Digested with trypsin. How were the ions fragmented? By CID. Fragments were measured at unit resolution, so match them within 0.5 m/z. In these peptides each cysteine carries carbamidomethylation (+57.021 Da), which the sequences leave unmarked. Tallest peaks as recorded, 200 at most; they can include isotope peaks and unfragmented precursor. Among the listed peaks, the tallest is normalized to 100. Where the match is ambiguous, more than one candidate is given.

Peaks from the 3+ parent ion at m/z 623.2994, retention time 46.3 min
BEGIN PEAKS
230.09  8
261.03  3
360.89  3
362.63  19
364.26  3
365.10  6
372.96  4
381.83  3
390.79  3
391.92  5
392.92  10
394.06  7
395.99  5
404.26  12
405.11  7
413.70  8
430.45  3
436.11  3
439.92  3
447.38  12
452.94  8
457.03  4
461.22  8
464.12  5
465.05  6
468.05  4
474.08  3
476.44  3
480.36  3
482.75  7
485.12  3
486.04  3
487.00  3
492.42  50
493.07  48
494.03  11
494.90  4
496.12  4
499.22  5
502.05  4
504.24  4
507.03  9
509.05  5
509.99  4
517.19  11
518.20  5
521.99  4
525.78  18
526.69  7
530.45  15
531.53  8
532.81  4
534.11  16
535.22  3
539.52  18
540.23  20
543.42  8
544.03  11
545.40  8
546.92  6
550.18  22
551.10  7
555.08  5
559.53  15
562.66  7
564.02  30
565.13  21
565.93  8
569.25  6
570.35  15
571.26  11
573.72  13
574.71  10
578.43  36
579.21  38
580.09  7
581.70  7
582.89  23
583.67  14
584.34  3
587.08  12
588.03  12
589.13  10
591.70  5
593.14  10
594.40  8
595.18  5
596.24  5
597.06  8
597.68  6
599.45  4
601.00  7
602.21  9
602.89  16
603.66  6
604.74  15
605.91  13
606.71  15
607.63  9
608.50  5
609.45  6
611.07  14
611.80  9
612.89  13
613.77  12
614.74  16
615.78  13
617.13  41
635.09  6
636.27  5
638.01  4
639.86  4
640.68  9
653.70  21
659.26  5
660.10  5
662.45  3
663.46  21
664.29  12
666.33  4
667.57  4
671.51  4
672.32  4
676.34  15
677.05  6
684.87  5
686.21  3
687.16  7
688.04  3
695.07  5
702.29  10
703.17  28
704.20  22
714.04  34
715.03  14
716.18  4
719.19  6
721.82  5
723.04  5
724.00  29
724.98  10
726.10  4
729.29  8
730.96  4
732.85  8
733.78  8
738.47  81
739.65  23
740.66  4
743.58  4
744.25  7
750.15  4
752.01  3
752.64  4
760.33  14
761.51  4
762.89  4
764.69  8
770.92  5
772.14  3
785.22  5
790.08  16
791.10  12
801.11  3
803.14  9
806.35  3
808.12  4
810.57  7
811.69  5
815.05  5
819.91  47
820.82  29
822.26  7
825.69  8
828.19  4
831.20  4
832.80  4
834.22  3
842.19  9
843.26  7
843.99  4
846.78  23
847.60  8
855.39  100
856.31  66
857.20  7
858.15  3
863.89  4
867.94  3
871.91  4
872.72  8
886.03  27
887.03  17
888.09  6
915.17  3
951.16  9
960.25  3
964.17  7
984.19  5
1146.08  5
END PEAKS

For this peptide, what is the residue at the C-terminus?
Lysine (K)

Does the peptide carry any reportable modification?
No, nothing to report.

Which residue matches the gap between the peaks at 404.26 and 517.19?
Between the peaks lies a gap of 112.93, matching leucine or isoleucine (L/I), for which the residue mass is 113.08.

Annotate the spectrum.
404.26 is y4 | 517.19 is y5 +L | 602.89 is y11^2 | 738.47 is y14^2 +ASL | 493.07 is y14^3 | 819.91 is y15^2 +Y | 855.39 is y16^2 +A | 230.09 is b3 +SAA | 464.12 is b5 +YA | 640.68 is b12^2 | 676.34 is b13^2 +A | 732.85 is b14^2 +L | 570.35 is y6-H2O | 703.17 is y13^2 or y7 | 518.20 is y5+i

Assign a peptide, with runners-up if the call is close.
SAAYASLHNYSDALADAK 99%

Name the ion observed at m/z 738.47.
m/z: 738.47 | Ion: y14^2 | Description: the last 14 residues (ASLHNYSDALADAK), charge 2+

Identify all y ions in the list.
y4, y5, y11, y14, y15 and y16.

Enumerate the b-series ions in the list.
b3, b5, b12, b13 and b14.

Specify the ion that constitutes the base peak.
The m/z 855.39 peak is y16^2, meaning the last 16 residues (AYASLHNYSDALADAK), charge 2+.